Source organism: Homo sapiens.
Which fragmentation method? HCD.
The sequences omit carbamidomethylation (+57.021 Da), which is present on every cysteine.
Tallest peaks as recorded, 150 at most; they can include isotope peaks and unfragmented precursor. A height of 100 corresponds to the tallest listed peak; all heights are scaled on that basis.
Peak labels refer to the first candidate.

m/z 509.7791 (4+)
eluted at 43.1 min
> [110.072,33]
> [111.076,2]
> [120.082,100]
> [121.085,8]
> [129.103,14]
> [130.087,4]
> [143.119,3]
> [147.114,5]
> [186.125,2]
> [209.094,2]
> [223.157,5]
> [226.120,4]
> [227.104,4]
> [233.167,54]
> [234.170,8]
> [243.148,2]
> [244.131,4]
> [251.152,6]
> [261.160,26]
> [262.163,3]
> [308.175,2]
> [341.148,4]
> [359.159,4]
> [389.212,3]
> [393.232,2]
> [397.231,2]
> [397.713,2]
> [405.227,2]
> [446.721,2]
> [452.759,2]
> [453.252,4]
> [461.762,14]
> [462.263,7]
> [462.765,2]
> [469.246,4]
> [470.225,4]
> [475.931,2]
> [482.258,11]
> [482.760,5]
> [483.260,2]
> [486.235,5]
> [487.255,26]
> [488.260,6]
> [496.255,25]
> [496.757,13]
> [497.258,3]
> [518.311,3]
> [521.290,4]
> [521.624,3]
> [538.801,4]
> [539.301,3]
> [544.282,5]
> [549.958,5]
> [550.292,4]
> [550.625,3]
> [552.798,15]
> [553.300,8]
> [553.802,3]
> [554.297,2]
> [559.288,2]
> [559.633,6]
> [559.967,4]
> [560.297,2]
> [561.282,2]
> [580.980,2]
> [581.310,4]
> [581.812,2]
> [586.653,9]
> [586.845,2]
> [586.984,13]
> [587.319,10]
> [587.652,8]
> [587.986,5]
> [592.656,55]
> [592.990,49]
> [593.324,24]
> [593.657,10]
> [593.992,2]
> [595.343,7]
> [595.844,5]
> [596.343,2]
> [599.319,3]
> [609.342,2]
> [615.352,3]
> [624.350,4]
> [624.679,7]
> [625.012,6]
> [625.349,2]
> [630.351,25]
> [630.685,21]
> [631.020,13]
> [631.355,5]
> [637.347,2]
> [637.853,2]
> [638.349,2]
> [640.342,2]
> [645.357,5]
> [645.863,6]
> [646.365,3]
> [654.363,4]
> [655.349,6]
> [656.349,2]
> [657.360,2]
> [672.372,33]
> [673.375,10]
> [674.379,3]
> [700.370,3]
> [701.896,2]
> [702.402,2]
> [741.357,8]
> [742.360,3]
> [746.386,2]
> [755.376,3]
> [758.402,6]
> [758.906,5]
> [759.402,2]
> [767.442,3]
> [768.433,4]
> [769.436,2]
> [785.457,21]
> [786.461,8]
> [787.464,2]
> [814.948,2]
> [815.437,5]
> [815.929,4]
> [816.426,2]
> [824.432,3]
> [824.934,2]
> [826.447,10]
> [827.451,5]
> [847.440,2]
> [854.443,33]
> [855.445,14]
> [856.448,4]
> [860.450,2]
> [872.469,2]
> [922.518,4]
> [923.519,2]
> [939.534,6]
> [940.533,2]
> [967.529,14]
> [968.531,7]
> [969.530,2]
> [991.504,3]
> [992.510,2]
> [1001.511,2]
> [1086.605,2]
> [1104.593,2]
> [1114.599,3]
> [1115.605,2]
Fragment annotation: [(147.114, "y1 +K"), (487.255, "y4 +PEN"), (244.131, "y4(2+)"), (615.352, "y5 +K"), (672.372, "y6 +G"), (785.457, "y7 +I"), (393.232, "y7(2+)"), (922.518, "y8 +H"), (461.762, "y8(2+)"), (595.343, "y11(2+) +PGL"), (397.231, "y11(3+)"), (645.863, "y12(2+) +T"), (521.290, "y14(3+) +RD"), (559.633, "y15(3+) +D"), (630.351, "y17(3+) +LV"), (261.160, "b2 +FL"), (746.386, "b6"), (847.440, "b7 +T"), (1001.511, "b9 +PG"), (1114.599, "b10 +L"), (592.656, "b16(3+)"), (129.103, "y1-18"), (130.087, "y1-17"), (469.246, "y4-18"), (470.225, "y4-17"), (654.363, "y6-18"), (655.349, "y6-17"), (767.442, "y7-18"), (768.433, "y7-17"), (452.759, "y8-18(2+)"), (453.252, "y8-17(2+)"), (637.347, "y12-17(2+)"), (243.148, "b2-18"), (814.948, "b15-18(2+)"), (233.167, "a2"), (1086.605, "a10"), (186.125, "internal GK"), (209.094, "internal PE-18"), (223.157, "internal LH-28"), (227.104, "internal PE"), (251.152, "internal LH"), (308.175, "internal GLH"), (341.148, "internal PEN"), (405.227, "internal PGLH"), (486.235, "internal VDRD"), (518.311, "internal PGLHI"), (110.072, "Imm-H"), (120.082, "Imm-F"), (111.076, "Imm-H 13C"), (121.085, "Imm-F 13C"), (234.170, "a2 13C"), (262.163, "b2 13C"), (462.263, "y8(2+) 13C"), (462.765, "y8(2+) 13C2"), (488.260, "y4 13C"), (521.624, "y14(3+) 13C"), (559.967, "y15(3+) 13C"), (560.297, "y15(3+) 13C2"), (592.990, "b16(3+) 13C"), (593.324, "b16(3+) 13C2"), (593.657, "b16(3+) 13C3"), (595.844, "y11(2+) 13C"), (596.343, "y11(2+) 13C2"), (630.685, "y17(3+) 13C"), (631.020, "y17(3+) 13C2"), (631.355, "y17(3+) 13C3"), (637.853, "y12-17(2+) 13C"), (638.349, "y12-17(2+) 13C2"), (646.365, "y12(2+) 13C"), (656.349, "y6-17 13C"), (673.375, "y6 13C"), (674.379, "y6 13C2"), (769.436, "y7-17 13C"), (786.461, "y7 13C"), (787.464, "y7 13C2"), (923.519, "y8 13C"), (1115.605, "b10 13C")]
What it could be:
  FLVDRDTPGLHIGKPENK, 99%
Precursor mass error: +1.1 ppm
Explained intensity: 66%
Backbone bonds with an ion: 14 of 17
Source protein: Short/branched chain specific acyl-CoA dehydrogenase, mitochondrial (ACADSB, P45954)
Neutral mass: 2035.087 Da
Residues the ladder does not order: R5-D6, P8-G9, P15-E16